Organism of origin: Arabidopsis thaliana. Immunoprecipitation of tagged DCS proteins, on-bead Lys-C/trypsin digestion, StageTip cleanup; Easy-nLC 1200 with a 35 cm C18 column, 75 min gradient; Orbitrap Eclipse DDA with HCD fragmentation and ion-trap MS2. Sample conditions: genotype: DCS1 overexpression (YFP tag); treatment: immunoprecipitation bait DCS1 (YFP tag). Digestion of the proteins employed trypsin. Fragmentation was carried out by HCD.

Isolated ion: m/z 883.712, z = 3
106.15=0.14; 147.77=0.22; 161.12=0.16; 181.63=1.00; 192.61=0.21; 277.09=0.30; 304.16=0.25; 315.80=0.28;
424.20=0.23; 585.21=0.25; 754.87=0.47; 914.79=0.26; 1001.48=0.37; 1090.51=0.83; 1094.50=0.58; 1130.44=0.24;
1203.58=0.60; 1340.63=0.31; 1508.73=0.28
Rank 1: ADM(ox)EGEETFDPAHLGSADEVVEER
Probability correct: 60%
Precursor neutral mass: 2648.114 Da
Matched peaks:
mz,ion
304.16,y2
585.21,b6-CH4SO
754.87,y14^2
1090.51,y10
1203.58,y11
1340.63,y12
1508.73,y14